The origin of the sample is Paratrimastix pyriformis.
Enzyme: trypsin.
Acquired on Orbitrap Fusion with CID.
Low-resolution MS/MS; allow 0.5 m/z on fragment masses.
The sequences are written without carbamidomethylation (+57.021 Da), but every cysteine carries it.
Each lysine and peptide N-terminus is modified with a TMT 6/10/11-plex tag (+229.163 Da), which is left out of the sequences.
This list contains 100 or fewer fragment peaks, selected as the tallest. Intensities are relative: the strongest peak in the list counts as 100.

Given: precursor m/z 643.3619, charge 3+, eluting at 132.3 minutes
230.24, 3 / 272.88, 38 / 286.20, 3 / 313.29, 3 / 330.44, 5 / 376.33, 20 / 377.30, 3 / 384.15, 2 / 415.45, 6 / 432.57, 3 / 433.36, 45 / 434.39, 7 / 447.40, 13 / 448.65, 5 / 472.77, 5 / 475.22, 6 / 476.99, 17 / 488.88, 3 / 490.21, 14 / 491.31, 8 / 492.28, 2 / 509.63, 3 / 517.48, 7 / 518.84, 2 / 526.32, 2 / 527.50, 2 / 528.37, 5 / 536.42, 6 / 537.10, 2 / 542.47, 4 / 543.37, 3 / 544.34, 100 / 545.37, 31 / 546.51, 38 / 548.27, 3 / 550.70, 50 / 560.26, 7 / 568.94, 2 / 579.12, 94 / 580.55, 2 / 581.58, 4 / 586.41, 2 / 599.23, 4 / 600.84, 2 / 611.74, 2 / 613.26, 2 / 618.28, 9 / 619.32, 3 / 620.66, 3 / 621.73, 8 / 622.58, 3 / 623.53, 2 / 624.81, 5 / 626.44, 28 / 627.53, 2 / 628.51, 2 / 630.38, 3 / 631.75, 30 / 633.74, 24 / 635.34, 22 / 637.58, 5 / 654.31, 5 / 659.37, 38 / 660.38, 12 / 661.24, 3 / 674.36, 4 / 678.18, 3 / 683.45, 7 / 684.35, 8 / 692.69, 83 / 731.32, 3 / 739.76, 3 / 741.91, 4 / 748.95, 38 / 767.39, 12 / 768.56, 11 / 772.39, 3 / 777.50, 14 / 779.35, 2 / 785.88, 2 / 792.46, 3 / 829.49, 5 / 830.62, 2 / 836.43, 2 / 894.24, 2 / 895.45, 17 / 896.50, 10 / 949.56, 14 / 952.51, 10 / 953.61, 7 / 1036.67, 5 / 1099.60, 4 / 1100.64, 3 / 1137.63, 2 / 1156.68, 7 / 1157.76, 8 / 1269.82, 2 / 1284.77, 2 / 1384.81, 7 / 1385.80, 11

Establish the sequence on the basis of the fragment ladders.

Precursor m/z 643.3619 at 3+ works out to 1927.064 Da neutral mass.

In the y series, reading runs from the C-terminus and begins at water plus a proton (19.018):
y1 376.33: +357.31 = K(+229.16)
y2 447.40: +71.07 = A
y3 544.34: +96.94 = P
y4 659.37: +115.03 = D
y5 772.39: +113.02 = L/I
y6 829.49: +57.10 = G
MH+ exceeds the last y ion by 1098.58, corresponding to a gap, left open

The b series goes from the N-terminus, and its starting value is a proton (1.007):
b 654.31: +653.30 = a gap, left open
b 767.39: +113.08 = L/I
b 895.45: +128.06 = Q
b 952.51: +57.06 = G
b 1099.60: +147.09 = F
b 1156.68: +57.08 = G
b 1384.81: +228.13 = possibly D + L/I, or E + V, or M + P, or N + N (order not shown)
The whole peptide (MH+ - H2O) lies 525.25 above the last b ion, matching a gap, left open

Partial sequence: {653.30}LQGFGLDPAK. L = Leu or Ile.

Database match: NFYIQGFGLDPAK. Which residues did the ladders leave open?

(+229.16)-NFY accounts for the 653.30 gap (calc. 653.338).
The peptide's calculated mass is 1927.061 Da.

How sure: 99%
Explained peaks: {"y1": 376.33, "y2": 447.40, "y3": 544.34, "y3 2+": 272.88, "y4": 659.37, "y5": 772.39, "y6": 829.49, "y7 2+": 488.88, "b3": 654.31, "b4": 767.39, "b5": 895.45, "b6": 952.51, "b6 2+": 476.99, "b7": 1099.60, "b7 2+": 550.70, "b8": 1156.68, "b8 2+": 579.12, "b9 2+": 635.34, "b10": 1384.81, "b10 2+": 692.69, "y3-H2O": 526.32, "b9-H2O 2+ or a3": 626.44, "b10-H2O 2+ or b10-NH3 2+": 684.35, "y1 isotope": 377.30, "y3 isotope": 545.37, "y4 isotope": 660.38, "y6 isotope": 830.62, "b5 isotope": 896.50, "b6 isotope": 953.61, "b7 isotope": 1100.64}